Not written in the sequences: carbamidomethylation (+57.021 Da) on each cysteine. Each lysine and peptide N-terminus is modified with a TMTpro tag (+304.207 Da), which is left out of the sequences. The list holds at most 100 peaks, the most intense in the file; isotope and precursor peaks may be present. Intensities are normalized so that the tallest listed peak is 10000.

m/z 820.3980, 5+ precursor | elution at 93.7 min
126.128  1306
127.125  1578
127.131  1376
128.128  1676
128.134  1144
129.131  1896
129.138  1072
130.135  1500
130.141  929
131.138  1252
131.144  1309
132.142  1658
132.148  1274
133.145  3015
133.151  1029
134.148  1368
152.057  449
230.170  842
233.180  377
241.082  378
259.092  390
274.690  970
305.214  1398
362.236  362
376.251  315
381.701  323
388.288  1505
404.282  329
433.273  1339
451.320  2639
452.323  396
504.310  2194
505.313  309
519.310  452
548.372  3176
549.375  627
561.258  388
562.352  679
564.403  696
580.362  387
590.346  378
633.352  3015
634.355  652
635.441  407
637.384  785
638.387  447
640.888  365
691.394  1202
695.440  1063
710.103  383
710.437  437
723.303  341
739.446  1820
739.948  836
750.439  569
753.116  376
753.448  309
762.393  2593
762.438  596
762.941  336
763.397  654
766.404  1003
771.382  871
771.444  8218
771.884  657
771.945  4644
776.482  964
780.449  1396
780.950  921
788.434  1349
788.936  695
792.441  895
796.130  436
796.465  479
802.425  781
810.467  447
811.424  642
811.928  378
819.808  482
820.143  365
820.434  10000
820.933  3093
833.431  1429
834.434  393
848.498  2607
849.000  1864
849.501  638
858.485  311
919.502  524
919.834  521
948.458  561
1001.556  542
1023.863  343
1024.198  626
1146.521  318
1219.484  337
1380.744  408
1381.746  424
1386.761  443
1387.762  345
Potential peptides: {"GAAEEADS(ph)EDS(ph)DAEEKPVKQEDFPK": "very high, 99%"}
PTMs: phosphorylation on S8 and phosphorylation on S11 | Calculated mass: 4096.9549 Da | Precursor error: -0.3 ppm | Explained intensity: 51% | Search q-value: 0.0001 | Species: Mus musculus | Observed mass: 4096.954 Da | Residues the ladder does not order: S8-A13, P17-V18, K19-E21
Annotated peaks: tag reporter 126.13, tag reporter 127.13, tag reporter 127.13, tag reporter 128.13, tag reporter 128.13, tag reporter 129.13, tag reporter 129.14, tag reporter 130.14, tag reporter 130.14, tag reporter 131.14, tag reporter 131.14, tag reporter 132.14, tag reporter 132.15, tag reporter 133.15, tag reporter 133.15, tag reporter 134.15, y2++ 274.69, tag ion 305.21, b1 362.24, b2 433.27, y1 451.32, y1 13C 452.32, b3 504.31, b3 13C 505.31, y2 548.37, y2 13C 549.38, b4 633.35, b4 13C 634.36, int. EEK 691.39, y3 695.44, y10+++ 710.10, y10+++ 13C 710.44, y7++ 750.44, y11+++ 753.12, y11+++ 13C 753.45, b5 762.39, b5 13C 763.40, y12+++ 796.13, y12+++ 13C 796.47, y4 810.47, b6 833.43, b6 13C 834.43, y9++ 848.50, y9++ 13C 849.00, y9++ 13C2 849.50, b7 948.46, int. PVKQED 1001.56, b9-H3PO4 1146.52

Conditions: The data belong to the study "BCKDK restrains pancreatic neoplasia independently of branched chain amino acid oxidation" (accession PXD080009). In terms of species, the sample is from Mus musculus. Recorded for this sample: material: pancreas tissue; extract: phosphopeptide enrichment (Fe-NTA). Proteins were cut into peptides with trypsin. Acquired on Orbitrap Fusion Lumos with HCD.